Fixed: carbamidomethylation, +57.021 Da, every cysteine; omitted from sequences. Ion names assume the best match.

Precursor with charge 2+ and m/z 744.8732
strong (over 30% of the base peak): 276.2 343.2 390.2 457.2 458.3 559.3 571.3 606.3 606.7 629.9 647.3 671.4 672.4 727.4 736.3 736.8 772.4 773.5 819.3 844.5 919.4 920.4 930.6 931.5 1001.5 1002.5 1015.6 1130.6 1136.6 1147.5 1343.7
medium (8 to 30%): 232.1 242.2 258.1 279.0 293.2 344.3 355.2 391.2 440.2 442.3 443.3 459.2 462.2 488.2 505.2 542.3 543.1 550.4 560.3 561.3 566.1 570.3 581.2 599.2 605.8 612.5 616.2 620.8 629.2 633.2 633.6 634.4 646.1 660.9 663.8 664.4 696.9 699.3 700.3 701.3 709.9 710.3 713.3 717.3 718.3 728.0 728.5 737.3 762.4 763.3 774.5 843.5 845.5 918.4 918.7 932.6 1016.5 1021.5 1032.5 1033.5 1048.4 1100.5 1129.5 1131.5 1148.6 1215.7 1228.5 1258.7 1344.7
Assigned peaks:
ion	m/z
b2	232.1
y3	343.2
y4-NH3	440.2
y4	457.2
b4	488.2
b5	559.3
b5 isotope	560.3
y5	570.3
b6-NH3	629.2
b6	646.1
y6	671.4
b7-H2O	699.3
b7-NH3 or y13-H2O++	700.3
b7	717.3
precursor-NH3++	736.8
y7	772.4
y8	843.5
b9	919.4
b9 isotope	920.4
y9	930.6
y10	1001.5
b10	1032.5
y11 or b11-NH3	1129.5
ID: ACQQASATTINPVK
How sure: 0.99
Close rivals: none
Modifications: only the fixed ones
Formula: C61H105N19O22S
Calculated mass: 1487.7402 Da
Mass error: -5.6 ppm
Share of listed intensity explained: 30%
Bonds covered: 9 of 13
From protein: NYN domain-containing protein (AB1Y20_013450, A0AB34IHS0)
Organism: Prymnesium parvum
Neutral mass: 1487.732 Da
Stretches of unproven order: A1-C2, P12-K14

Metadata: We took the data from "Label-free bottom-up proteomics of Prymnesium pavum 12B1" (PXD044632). Taxon: Prymnesium parvum. Protease: trypsin. Measured on Orbitrap Fusion (CID). Fragment masses are of low resolution, good to about 0.5 m/z.